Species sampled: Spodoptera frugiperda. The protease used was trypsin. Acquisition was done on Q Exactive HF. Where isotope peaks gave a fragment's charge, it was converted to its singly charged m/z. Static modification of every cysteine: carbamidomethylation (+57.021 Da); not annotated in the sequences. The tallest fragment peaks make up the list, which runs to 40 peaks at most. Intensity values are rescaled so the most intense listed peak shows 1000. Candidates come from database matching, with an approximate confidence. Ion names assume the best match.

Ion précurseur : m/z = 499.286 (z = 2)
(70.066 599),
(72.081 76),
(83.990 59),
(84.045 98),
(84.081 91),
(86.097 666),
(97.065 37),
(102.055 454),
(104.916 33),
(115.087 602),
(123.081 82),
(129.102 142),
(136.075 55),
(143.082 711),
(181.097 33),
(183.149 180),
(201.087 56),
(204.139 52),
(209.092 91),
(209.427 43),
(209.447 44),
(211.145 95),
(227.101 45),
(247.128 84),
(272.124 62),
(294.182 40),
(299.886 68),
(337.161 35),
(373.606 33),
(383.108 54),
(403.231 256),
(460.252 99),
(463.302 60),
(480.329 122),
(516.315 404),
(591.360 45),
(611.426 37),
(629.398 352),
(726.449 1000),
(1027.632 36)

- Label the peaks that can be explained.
  247.128  y2
403.231  y3
516.315  y4
629.398  y5
726.449  y6
143.082  b2
272.124  b3
115.087  a2
183.149  internal PL-CO
201.087  internal AE
209.092  internal EP-H2O
211.145  internal PL
227.101  internal EP
480.329  internal PLLR
70.066  immonium P
84.045  immonium E-H2O
86.097  immonium L/I
102.055  immonium E

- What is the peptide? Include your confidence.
  1) AAEPLLRLD (confidence 0.99)

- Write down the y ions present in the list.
  y2, y3, y4, y5 and y6.